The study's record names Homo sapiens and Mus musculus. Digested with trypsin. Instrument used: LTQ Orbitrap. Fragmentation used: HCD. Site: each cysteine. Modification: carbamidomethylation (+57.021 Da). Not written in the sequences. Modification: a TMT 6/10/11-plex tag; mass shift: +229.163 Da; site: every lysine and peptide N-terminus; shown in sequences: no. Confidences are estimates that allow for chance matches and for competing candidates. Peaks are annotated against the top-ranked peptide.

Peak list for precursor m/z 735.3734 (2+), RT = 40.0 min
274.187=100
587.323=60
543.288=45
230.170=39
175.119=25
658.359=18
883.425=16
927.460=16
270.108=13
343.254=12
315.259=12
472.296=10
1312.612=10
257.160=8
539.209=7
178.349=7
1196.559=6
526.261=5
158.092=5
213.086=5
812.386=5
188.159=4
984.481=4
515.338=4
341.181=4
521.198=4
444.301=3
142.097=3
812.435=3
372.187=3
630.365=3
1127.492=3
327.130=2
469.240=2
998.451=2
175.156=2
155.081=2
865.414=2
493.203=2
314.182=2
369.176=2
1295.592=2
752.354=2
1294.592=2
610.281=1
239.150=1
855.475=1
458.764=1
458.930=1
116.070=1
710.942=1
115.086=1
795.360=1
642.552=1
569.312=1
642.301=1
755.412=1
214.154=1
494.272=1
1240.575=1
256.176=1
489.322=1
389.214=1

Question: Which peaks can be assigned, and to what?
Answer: y1 at 175.119, y2 at 274.187, y3 at 389.214, y5 at 543.288, y8 at 812.386, y9 at 883.425, y10 at 998.451, y11 at 1127.492, b1 at 343.254, b2 at 472.296, b3 at 587.323, b4 at 658.359, b5 at 755.412, b6 at 812.435, b7 at 927.460, b8 at 984.481, b10 at 1196.559, y1-NH3 at 158.092, y2-H2O at 256.176, y2-NH3 at 257.160, y3-NH3 at 372.187, y4-NH3 at 469.240, y5-NH3 at 526.261, y8-NH3 at 795.360, y9-H2O at 865.414, b3-H2O at 569.312, a1 at 315.259, a2 at 444.301, a4 at 630.365, PG internal at 155.081, PD internal at 213.086, PGD internal at 270.108, PGDG internal at 327.130, GPDV internal at 369.176, PGDGPD internal at 539.209, tag ion at 230.170

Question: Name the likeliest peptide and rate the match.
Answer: IEDAPGDGPDVR
P(correct): 0.99

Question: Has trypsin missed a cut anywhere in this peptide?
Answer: No site was missed.